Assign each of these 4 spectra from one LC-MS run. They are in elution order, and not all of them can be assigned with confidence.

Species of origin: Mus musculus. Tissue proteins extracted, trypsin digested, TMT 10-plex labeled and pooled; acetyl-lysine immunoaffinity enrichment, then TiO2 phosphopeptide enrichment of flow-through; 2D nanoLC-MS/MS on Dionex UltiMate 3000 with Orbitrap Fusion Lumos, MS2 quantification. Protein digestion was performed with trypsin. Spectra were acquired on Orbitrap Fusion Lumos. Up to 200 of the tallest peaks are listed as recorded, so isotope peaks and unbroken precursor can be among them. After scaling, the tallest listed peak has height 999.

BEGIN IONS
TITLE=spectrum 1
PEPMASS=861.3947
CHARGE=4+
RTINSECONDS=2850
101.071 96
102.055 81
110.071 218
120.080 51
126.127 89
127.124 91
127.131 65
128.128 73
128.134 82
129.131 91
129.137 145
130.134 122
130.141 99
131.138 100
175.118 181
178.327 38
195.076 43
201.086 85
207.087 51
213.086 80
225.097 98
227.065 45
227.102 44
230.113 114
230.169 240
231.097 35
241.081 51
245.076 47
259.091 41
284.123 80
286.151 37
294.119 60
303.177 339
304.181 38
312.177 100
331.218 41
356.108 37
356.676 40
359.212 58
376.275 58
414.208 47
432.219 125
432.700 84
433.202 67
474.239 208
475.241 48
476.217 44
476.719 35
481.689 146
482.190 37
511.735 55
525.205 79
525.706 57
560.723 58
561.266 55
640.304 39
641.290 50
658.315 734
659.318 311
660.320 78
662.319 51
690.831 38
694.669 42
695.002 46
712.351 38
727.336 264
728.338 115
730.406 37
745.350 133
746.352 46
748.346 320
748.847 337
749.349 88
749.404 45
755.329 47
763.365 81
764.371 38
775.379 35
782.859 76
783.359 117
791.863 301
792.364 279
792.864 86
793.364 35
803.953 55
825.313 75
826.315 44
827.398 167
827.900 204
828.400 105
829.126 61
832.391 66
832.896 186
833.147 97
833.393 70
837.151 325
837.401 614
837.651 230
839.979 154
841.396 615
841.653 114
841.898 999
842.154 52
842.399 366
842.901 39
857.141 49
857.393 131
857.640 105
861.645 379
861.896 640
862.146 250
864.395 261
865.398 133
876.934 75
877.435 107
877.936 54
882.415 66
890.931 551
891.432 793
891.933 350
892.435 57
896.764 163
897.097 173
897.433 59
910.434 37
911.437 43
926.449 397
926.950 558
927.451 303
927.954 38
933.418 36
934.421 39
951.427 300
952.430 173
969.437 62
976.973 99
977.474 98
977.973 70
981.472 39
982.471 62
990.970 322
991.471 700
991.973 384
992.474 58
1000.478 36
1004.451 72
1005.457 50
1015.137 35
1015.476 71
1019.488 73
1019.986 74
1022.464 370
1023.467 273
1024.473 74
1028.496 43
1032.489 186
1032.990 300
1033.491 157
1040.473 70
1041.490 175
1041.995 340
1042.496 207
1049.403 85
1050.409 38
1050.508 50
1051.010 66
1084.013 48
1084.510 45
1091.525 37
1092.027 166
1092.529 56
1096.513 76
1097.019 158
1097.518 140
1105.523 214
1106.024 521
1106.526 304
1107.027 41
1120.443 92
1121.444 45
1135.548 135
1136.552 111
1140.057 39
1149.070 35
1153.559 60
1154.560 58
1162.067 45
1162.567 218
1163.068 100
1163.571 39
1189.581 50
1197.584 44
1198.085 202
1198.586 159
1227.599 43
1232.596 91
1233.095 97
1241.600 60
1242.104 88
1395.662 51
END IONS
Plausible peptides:
  [TMT6plex]-EDSTTFANREDSVVAETQLASHS[Phospho]PEEQR - 99%
Precursor error: -0.8 ppm
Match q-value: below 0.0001
Species: Mus musculus
Peak assignments: 175.12 -> y1, 303.18 -> y2, 432.22 -> y3, 658.32 -> y5, 825.31 -> y6, 481.69 -> y7(2+), 1049.40 -> y8, 525.21 -> y8(2+), 1120.44 -> y9, 560.72 -> y9(2+), 783.36 -> y20(3+), 359.21 -> b1, 474.24 -> b2, 561.27 -> b3, 662.32 -> b4, 763.37 -> b5, 910.43 -> b6, 981.47 -> b7, 690.83 -> b10(2+), 748.35 -> b11(2+), 791.86 -> b12(2+), 841.40 -> b13(2+), 890.93 -> b14(2+), 926.45 -> b15(2+), 990.97 -> b16(2+), 1041.49 -> b17(2+), 1105.52 -> b18(2+), 1162.07 -> b19(2+), 1197.58 -> b20(2+), 1004.45 -> b25(3+), 286.15 -> y2-17, 414.21 -> y3-18, 640.30 -> y5-18, 641.29 -> y5-17, 727.34 -> y6-98, 864.40 -> y7-98, 432.70 -> y7-98(2+), 951.43 -> y8-98, 476.22 -> y8-98(2+), 1022.46 -> y9-98, 511.74 -> y9-98(2+), 1135.55 -> y10-98, 745.35 -> b5-18, 782.86 -> b12-18(2+), 832.39 -> b13-18(2+), 882.42 -> b14-17(2+), 1032.49 -> b17-18(2+), 1096.51 -> b18-18(2+), 1097.02 -> b18-17(2+), 1153.56 -> b19-17(2+), 1232.60 -> b21-17(2+), 331.22 -> a1, 857.14 -> precursor-17(4+), 201.09 -> int(AE), 207.09 -> int(SH-18), 213.09 -> int(ET-18), 225.10 -> int(SH), 227.07 -> int(ED-18), 227.10 -> int(PE), 230.11 -> int(TQ), 231.10 -> int(ET), 241.08 -> int(EE-18), 245.08 -> int(ED), 259.09 -> int(EE), 101.07 -> immonium Q, 102.06 -> immonium E, 110.07 -> immonium H, 120.08 -> immonium F, 230.17 -> intact tag, 126.13 -> tag reporter, 127.12 -> tag reporter, 127.13 -> tag reporter, 128.13 -> tag reporter, 128.13 -> tag reporter, 129.13 -> tag reporter, 129.14 -> tag reporter, 130.13 -> tag reporter, 130.14 -> tag reporter, 131.14 -> tag reporter, 304.18 -> y2+i, 433.20 -> y7-98(2+)+i, 475.24 -> b2+i, 476.72 -> y8-98(2+)+i, 482.19 -> y7(2+)+i, 525.71 -> y8(2+)+i, 659.32 -> y5+i, 660.32 -> y5+2i, 728.34 -> y6-98+i, 746.35 -> b5-18+i, 748.85 -> b11(2+)+i, 749.35 -> b11(2+)+2i, 764.37 -> b5+i, 792.36 -> b12(2+)+i, 792.86 -> b12(2+)+2i, 793.36 -> b12(2+)+3i, 826.32 -> y6+i, 841.90 -> b13(2+)+i, 842.40 -> b13(2+)+2i, 842.90 -> b13(2+)+3i, 857.39 -> precursor-17(4+)+i, 857.64 -> precursor-17(4+)+2i, 865.40 -> y7-98+i, 891.43 -> b14(2+)+i, 891.93 -> b14(2+)+2i, 892.44 -> b14(2+)+3i, 926.95 -> b15(2+)+i, 927.45 -> b15(2+)+2i, 927.95 -> b15(2+)+3i, 952.43 -> y8-98+i, 991.47 -> b16(2+)+i, 991.97 -> b16(2+)+2i, 992.47 -> b16(2+)+3i, 1023.47 -> y9-98+i, 1024.47 -> y9-98+2i, 1032.99 -> b17-18(2+)+i, 1033.49 -> b17-18(2+)+2i, 1042.00 -> b17(2+)+i, 1042.50 -> b17(2+)+2i, 1050.41 -> y8+i, 1097.52 -> b18-17(2+)+i, 1106.02 -> b18(2+)+i, 1106.53 -> b18(2+)+2i, 1107.03 -> b18(2+)+3i, 1121.44 -> y9+i, 1136.55 -> y10-98+i, 1233.10 -> b21-17(2+)+i

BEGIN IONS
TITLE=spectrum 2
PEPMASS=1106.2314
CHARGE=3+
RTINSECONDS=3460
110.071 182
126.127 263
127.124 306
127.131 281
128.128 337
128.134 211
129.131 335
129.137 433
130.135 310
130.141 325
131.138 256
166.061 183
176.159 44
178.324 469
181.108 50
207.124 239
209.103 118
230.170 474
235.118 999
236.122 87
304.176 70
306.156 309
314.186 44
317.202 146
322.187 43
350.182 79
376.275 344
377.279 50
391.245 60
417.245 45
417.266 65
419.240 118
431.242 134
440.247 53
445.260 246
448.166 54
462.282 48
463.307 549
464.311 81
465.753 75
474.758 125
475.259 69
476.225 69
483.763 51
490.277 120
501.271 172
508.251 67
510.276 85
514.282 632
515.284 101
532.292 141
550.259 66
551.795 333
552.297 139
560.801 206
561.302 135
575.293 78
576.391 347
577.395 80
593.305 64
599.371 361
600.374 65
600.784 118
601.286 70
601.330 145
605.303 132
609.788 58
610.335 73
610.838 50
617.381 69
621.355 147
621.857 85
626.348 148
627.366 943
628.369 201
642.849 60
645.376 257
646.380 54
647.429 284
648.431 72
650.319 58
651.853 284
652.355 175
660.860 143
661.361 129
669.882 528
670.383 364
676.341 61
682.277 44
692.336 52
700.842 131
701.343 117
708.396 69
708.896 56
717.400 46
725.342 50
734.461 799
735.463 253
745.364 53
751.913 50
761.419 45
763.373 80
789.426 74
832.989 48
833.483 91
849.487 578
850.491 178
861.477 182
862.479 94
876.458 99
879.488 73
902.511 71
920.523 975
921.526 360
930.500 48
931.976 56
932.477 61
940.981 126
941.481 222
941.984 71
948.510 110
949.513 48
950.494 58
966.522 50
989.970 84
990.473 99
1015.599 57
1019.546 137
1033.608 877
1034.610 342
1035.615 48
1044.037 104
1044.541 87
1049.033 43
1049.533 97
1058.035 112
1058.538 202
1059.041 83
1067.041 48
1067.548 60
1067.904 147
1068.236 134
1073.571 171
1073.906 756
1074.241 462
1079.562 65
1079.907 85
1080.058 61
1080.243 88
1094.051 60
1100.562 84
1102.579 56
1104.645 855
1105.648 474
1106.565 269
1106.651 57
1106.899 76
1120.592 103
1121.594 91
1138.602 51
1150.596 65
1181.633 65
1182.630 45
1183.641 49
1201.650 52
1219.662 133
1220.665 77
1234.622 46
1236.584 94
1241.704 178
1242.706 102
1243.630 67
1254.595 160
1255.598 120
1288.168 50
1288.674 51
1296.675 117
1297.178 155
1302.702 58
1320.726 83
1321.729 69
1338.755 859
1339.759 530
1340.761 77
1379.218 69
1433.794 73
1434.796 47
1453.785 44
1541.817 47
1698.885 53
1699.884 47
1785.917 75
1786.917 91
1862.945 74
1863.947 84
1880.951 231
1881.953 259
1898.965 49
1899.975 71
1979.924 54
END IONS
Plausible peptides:
  [TMT6plex]-SQSLPHS[Phospho]ATVTLSGTSDPHALADSALSK[TMT6plex] - 98%
Precursor error: -0.9 ppm
Species: Mus musculus
Peak assignments: 376.28 -> y1, 463.31 -> y2, 576.39 -> y3, 647.43 -> y4, 734.46 -> y5, 849.49 -> y6, 920.52 -> y7, 1033.61 -> y8, 1241.70 -> y10, 621.36 -> y10(2+), 1338.76 -> y11, 669.88 -> y11(2+), 1453.79 -> y12, 1698.89 -> y15, 1785.92 -> y16, 317.20 -> b1, 445.26 -> b2, 532.29 -> b3, 645.38 -> b4, 879.49 -> b6, 440.25 -> b6(2+), 609.79 -> b9(2+), 989.97 -> b17(2+), 902.51 -> y7-18, 1015.60 -> y8-18, 514.28 -> b3-18, 627.37 -> b4-18, 861.48 -> b6-18, 431.24 -> b6-18(2+), 948.51 -> b7-98, 474.76 -> b7-98(2+), 1019.55 -> b8-98, 510.28 -> b8-98(2+), 550.26 -> b8-18(2+), 1120.59 -> b9-98, 560.80 -> b9-98(2+), 600.78 -> b9-18(2+), 1219.66 -> b10-98, 610.34 -> b10-98(2+), 650.32 -> b10-18(2+), 660.86 -> b11-98(2+), 700.84 -> b11-18(2+), 1433.79 -> b12-98, 717.40 -> b12-98(2+), 789.43 -> b14-98(2+), 1880.95 -> b17-98, 940.98 -> b17-98(2+), 1058.04 -> b19-98(2+), 417.27 -> a2, 617.38 -> a4, 1073.57 -> precursor-98(3+), 1100.56 -> precursor-17(3+), 181.11 -> int(HA-28), 207.12 -> int(PH-28), 209.10 -> int(HA), 235.12 -> int(PH), 306.16 -> int(PHA), 322.19 -> int(HAL), 419.24 -> int(PHAL), 490.28 -> int(PHALA), 605.30 -> int(PHALAD), 110.07 -> immonium H, 230.17 -> intact tag, 126.13 -> tag reporter, 127.12 -> tag reporter, 127.13 -> tag reporter, 128.13 -> tag reporter, 128.13 -> tag reporter, 129.13 -> tag reporter, 129.14 -> tag reporter, 130.14 -> tag reporter, 130.14 -> tag reporter, 131.14 -> tag reporter, 236.12 -> int(PH)+i, 377.28 -> y1+i, 464.31 -> y2+i, 475.26 -> b7-98(2+)+i, 515.28 -> b3-18+i, 561.30 -> b9-98(2+)+i, 577.40 -> y3+i, 601.29 -> b9-18(2+)+i, 610.84 -> b10-98(2+)+i, 621.86 -> y10(2+)+i, 628.37 -> b4-18+i, 646.38 -> b4+i, 648.43 -> y4+i, 661.36 -> b11-98(2+)+i, 670.38 -> y11(2+)+i, 701.34 -> b11-18(2+)+i, 735.46 -> y5+i, 850.49 -> y6+i, 862.48 -> b6-18+i, 921.53 -> y7+i, 941.48 -> b17-98(2+)+i, 941.98 -> b17-98(2+)+2i, 949.51 -> b7-98+i, 990.47 -> b17(2+)+i, 1034.61 -> y8+i, 1035.62 -> y8+2i, 1058.54 -> b19-98(2+)+i, 1059.04 -> b19-98(2+)+2i, 1121.59 -> b9-98+i, 1220.67 -> b10-98+i, 1242.71 -> y10+i, 1339.76 -> y11+i, 1340.76 -> y11+2i, 1434.80 -> b12-98+i, 1699.88 -> y15+i, 1786.92 -> y16+i, 1881.95 -> b17-98+i

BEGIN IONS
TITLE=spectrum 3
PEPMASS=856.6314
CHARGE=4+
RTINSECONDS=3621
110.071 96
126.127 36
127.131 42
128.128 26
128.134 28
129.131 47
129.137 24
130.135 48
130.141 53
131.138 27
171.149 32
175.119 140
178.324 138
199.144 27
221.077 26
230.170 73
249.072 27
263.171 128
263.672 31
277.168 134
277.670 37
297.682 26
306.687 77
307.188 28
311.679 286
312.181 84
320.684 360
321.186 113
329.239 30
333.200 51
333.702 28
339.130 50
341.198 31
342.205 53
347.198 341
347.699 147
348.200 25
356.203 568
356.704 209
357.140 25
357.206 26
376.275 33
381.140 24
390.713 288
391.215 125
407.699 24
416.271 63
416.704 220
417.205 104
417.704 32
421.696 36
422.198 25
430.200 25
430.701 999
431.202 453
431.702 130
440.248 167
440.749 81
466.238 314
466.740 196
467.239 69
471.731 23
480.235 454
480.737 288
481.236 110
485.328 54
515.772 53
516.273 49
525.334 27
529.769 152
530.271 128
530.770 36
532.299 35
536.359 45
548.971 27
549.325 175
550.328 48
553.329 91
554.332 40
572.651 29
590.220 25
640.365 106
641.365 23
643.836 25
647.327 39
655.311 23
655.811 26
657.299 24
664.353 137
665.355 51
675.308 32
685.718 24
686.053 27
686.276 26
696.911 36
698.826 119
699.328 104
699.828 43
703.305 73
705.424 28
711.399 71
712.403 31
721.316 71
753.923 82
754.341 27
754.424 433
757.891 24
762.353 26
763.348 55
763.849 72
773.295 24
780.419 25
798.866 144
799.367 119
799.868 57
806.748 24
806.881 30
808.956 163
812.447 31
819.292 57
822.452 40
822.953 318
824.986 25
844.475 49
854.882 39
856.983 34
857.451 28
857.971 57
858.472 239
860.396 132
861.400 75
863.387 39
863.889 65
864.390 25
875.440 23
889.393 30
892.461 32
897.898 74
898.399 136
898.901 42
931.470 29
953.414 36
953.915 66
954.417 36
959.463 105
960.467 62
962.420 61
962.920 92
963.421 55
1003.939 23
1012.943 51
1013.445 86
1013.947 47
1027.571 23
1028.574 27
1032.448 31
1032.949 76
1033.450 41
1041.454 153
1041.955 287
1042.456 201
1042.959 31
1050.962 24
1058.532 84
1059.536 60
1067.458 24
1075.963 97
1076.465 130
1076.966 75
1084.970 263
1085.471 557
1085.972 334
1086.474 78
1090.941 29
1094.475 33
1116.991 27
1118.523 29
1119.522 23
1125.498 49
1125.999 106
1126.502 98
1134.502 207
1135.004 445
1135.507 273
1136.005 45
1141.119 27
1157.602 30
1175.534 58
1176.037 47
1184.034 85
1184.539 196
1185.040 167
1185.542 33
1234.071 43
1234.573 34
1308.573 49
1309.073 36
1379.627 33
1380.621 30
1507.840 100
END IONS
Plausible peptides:
  [TMT6plex]-VSHSAC[Methylthio]VVVSGTES[Phospho]EAESSSGGELDDAFRR - 98%
Precursor error: +0.2 ppm
Species: Mus musculus
Peak assignments: 175.12 -> y1, 549.33 -> y4, 664.35 -> y5, 892.46 -> y7, 655.31 -> y12(2+), 698.83 -> y13(2+), 763.35 -> y14(2+), 798.87 -> y15(2+), 863.39 -> y16(2+), 329.24 -> b1, 416.27 -> b2, 553.33 -> b3, 277.17 -> b3(2+), 640.37 -> b4, 320.68 -> b4(2+), 711.40 -> b5, 356.20 -> b5(2+), 860.40 -> b6, 430.70 -> b6(2+), 959.46 -> b7, 480.24 -> b7(2+), 1058.53 -> b8, 529.77 -> b8(2+), 1157.60 -> b9, 532.30 -> y4-17, 647.33 -> y5-17, 762.35 -> y6-17, 875.44 -> y7-17, 1118.52 -> y10-17, 1379.63 -> y13-17, 754.34 -> y14-18(2+), 897.90 -> y17-98(2+), 962.42 -> y18-98(2+), 1012.94 -> y19-98(2+), 1041.45 -> y20-98(2+), 1084.97 -> y21-98(2+), 1134.50 -> y22-98(2+), 1184.03 -> y23-98(2+), 311.68 -> b4-18(2+), 347.20 -> b5-18(2+), 421.70 -> b6-18(2+), 525.33 -> a3, 931.47 -> a7, 171.15 -> int(VV-28), 199.14 -> int(VV), 221.08 -> int(C[Methylthio]V-28), 249.07 -> int(C[Methylthio]V), 110.07 -> immonium H, 230.17 -> intact tag, 126.13 -> tag reporter, 127.13 -> tag reporter, 128.13 -> tag reporter, 128.13 -> tag reporter, 129.13 -> tag reporter, 129.14 -> tag reporter, 130.14 -> tag reporter, 130.14 -> tag reporter, 131.14 -> tag reporter, 277.67 -> b3(2+)+i, 312.18 -> b4-18(2+)+i, 321.19 -> b4(2+)+i, 347.70 -> b5-18(2+)+i, 348.20 -> b5-18(2+)+2i, 356.70 -> b5(2+)+i, 357.21 -> b5(2+)+2i, 422.20 -> b6-18(2+)+i, 431.20 -> b6(2+)+i, 431.70 -> b6(2+)+2i, 480.74 -> b7(2+)+i, 481.24 -> b7(2+)+2i, 530.27 -> b8(2+)+i, 530.77 -> b8(2+)+2i, 550.33 -> y4+i, 554.33 -> b3+i, 641.37 -> b4+i, 655.81 -> y12(2+)+i, 665.36 -> y5+i, 699.33 -> y13(2+)+i, 699.83 -> y13(2+)+2i, 712.40 -> b5+i, 763.85 -> y14(2+)+i, 799.37 -> y15(2+)+i, 799.87 -> y15(2+)+2i, 861.40 -> b6+i, 863.89 -> y16(2+)+i, 864.39 -> y16(2+)+2i, 898.40 -> y17-98(2+)+i, 898.90 -> y17-98(2+)+2i, 960.47 -> b7+i, 962.92 -> y18-98(2+)+i, 963.42 -> y18-98(2+)+2i, 1013.45 -> y19-98(2+)+i, 1013.95 -> y19-98(2+)+2i, 1041.96 -> y20-98(2+)+i, 1042.46 -> y20-98(2+)+2i, 1042.96 -> y20-98(2+)+3i, 1059.54 -> b8+i, 1085.47 -> y21-98(2+)+i, 1085.97 -> y21-98(2+)+2i, 1086.47 -> y21-98(2+)+3i, 1119.52 -> y10-17+i, 1135.00 -> y22-98(2+)+i, 1135.51 -> y22-98(2+)+2i, 1136.01 -> y22-98(2+)+3i, 1184.54 -> y23-98(2+)+i, 1185.04 -> y23-98(2+)+2i, 1185.54 -> y23-98(2+)+3i, 1380.62 -> y13-17+i

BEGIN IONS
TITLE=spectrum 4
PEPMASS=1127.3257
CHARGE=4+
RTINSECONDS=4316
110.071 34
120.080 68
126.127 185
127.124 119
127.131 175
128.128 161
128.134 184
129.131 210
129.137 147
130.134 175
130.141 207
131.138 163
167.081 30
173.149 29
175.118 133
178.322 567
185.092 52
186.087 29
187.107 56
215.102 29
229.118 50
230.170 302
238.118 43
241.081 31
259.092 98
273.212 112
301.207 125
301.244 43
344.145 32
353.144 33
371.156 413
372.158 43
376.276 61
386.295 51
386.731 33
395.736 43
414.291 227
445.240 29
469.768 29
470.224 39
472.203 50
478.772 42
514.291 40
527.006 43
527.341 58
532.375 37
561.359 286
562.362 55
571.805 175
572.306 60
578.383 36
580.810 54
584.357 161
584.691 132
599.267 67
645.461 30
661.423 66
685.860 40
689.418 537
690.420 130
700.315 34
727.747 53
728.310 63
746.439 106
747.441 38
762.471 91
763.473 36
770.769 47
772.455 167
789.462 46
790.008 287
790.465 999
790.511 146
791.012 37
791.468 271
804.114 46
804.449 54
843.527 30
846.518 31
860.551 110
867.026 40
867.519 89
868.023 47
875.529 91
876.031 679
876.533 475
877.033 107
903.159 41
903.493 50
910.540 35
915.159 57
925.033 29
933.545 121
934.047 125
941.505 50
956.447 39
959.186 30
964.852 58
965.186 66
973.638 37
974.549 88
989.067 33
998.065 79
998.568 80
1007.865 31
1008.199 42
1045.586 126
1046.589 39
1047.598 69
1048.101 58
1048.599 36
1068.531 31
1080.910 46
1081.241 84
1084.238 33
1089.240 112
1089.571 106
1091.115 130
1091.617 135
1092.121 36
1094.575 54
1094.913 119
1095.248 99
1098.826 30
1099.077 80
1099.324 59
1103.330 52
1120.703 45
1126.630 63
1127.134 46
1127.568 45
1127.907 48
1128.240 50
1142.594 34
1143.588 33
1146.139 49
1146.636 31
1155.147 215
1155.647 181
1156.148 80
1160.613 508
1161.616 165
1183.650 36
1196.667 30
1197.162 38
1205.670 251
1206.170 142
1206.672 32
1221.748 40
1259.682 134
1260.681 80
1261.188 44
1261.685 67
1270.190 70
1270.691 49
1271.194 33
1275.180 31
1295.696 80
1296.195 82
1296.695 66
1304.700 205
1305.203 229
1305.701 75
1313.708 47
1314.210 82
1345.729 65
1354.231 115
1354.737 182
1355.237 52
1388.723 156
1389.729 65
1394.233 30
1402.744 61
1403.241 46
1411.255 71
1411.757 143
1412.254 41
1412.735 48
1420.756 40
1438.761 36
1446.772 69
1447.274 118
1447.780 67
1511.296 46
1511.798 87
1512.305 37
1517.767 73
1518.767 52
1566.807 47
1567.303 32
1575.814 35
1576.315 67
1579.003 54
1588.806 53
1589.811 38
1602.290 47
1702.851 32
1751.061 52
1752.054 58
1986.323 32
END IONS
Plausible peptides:
  [TMT6plex]-ALFQTPSADVEEANVS[Phospho]ETGASVENGDK[TMT6plex]TFISQLK[TMT6plex]R - 40%
  [TMT6plex]-ALFQTPSADVEEANVSETGAS[Phospho]VENGDK[TMT6plex]TFISQLK[TMT6plex]R - 30%
  [TMT6plex]-ALFQTPSADVEEANVSET[Phospho]GASVENGDK[TMT6plex]TFISQLK[TMT6plex]R - 25%
Same sequence; the site is what is uncertain.
Species: Mus musculus
Peak assignments for the first candidate: 175.12 -> y1, 532.38 -> y2, 645.46 -> y3, 860.55 -> y5, 973.64 -> y6, 1120.70 -> y7, 1221.75 -> y8, 1579.00 -> y9, 790.01 -> y9(2+), 527.01 -> y9(3+), 1751.06 -> y11, 876.03 -> y11(2+), 584.36 -> y11(3+), 1402.74 -> y21(2+), 301.21 -> b1, 414.29 -> b2, 561.36 -> b3, 689.42 -> b4, 790.47 -> b5, 974.55 -> b7, 1045.59 -> b8, 1160.61 -> b9, 1259.68 -> b10, 1388.72 -> b11, 1517.77 -> b12, 1588.81 -> b13, 1702.85 -> b14, 843.53 -> y5-17, 867.03 -> y11-18(2+), 867.52 -> y11-17(2+), 989.07 -> y13-17(2+), 1146.14 -> y17-17(2+), 1196.67 -> y18-17(2+), 772.46 -> b5-18, 1142.59 -> b9-18, 273.21 -> a1, 386.30 -> a2, 661.42 -> a4, 762.47 -> a5, 167.08 -> int(PS-18), 185.09 -> int(PS), 186.09 -> int(AN), 187.11 -> int(SV), 215.10 -> int(DV), 229.12 -> int(VE), 241.08 -> int(EE-18), 259.09 -> int(EE), 344.15 -> int(DVE), 371.16 -> int(PSAD), 470.22 -> int(PSADV), 599.27 -> int(PSADVE), 120.08 -> immonium F, 230.17 -> intact tag, 126.13 -> tag reporter, 127.12 -> tag reporter, 127.13 -> tag reporter, 128.13 -> tag reporter, 128.13 -> tag reporter, 129.13 -> tag reporter, 129.14 -> tag reporter, 130.13 -> tag reporter, 130.14 -> tag reporter, 131.14 -> tag reporter, 372.16 -> int(PSAD)+i, 527.34 -> y9(3+)+i, 562.36 -> b3+i, 584.69 -> y11(3+)+i, 690.42 -> b4+i, 763.47 -> a5+i, 790.51 -> y9(2+)+i, 791.01 -> y9(2+)+2i, 791.47 -> b5+i, 868.02 -> y11-17(2+)+i, 876.53 -> y11(2+)+i, 877.03 -> y11(2+)+2i, 1046.59 -> b8+i, 1143.59 -> b9-18+i, 1146.64 -> y17-17(2+)+i, 1161.62 -> b9+i, 1197.16 -> y18-17(2+)+i, 1260.68 -> b10+i, 1261.69 -> b10+2i, 1389.73 -> b11+i, 1403.24 -> y21(2+)+i, 1518.77 -> b12+i, 1589.81 -> b13+i, 1752.05 -> y11+i